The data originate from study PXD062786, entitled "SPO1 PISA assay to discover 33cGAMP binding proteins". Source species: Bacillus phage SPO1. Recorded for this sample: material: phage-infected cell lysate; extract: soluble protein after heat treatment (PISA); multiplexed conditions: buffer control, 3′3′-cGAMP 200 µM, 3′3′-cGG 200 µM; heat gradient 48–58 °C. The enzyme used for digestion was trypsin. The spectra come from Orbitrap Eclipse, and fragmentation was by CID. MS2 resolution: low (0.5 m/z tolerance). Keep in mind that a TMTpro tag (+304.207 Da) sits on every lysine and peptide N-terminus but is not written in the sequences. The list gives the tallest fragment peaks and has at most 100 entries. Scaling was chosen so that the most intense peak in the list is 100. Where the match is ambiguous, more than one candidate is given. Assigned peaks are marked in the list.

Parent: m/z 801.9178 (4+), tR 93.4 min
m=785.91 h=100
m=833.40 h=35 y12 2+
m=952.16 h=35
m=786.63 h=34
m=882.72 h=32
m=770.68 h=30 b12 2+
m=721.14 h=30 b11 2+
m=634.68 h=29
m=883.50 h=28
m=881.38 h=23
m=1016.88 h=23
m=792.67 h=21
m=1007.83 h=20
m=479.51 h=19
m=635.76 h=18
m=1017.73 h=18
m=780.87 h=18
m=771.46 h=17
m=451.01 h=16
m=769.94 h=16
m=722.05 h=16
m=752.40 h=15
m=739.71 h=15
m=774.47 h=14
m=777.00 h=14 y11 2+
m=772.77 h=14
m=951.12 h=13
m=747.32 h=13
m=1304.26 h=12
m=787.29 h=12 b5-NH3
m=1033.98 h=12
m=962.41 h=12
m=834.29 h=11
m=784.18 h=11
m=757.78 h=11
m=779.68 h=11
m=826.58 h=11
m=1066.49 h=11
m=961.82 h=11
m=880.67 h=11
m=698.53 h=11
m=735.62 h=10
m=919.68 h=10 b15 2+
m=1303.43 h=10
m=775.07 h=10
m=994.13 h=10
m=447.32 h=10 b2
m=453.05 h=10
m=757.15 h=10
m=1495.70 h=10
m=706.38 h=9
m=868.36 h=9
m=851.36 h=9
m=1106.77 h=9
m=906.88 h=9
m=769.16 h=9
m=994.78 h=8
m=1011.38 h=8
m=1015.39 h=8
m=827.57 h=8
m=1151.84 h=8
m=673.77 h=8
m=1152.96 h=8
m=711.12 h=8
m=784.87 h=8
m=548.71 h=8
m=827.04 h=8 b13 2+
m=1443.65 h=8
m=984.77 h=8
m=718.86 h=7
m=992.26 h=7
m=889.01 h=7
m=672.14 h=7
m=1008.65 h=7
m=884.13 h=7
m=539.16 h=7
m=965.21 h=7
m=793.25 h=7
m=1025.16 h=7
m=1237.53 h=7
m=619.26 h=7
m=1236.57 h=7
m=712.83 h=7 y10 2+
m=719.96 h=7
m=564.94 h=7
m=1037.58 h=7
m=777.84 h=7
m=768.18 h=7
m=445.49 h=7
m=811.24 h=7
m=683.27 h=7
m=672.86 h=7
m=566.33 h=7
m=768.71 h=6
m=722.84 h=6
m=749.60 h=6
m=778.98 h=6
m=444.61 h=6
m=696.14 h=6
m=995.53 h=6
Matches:
1. AADNQTAVDIHVLQGERPM(+15.99)SADNK [almost certain]
Mods: oxidation on M19; Bond coverage: 6 of 23; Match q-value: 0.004; Order not shown by the fragments: A1-A2, D3-H11, E16-K24